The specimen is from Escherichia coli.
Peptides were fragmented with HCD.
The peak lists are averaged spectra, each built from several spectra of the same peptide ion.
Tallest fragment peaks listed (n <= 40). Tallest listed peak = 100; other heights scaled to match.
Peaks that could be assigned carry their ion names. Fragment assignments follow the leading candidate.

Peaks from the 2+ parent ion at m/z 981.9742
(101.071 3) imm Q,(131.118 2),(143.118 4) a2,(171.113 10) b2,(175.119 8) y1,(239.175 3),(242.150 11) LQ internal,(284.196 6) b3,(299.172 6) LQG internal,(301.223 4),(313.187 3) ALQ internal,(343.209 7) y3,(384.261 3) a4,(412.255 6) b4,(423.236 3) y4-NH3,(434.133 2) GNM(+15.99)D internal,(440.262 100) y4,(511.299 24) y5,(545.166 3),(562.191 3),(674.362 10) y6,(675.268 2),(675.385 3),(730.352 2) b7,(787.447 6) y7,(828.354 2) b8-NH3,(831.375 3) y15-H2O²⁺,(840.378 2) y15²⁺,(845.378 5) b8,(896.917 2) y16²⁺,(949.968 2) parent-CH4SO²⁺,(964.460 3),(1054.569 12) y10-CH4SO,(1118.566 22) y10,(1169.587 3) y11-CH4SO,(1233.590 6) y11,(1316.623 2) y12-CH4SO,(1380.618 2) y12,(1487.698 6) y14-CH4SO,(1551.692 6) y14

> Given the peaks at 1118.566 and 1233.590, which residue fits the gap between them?
A difference of 115.024 is observed; it matches aspartate (D), residue mass 115.027.

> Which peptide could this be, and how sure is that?
#1 VALQGNM(+15.99)DPSM(+15.99)LYAPPAR	0.99

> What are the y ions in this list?
y1, y3, y4, y5, y6, y7, y10, y11, y12, y14, y15 and y16.

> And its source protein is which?
Uroporphyrinogen decarboxylase (hemE, P29680), residues 286 to 303.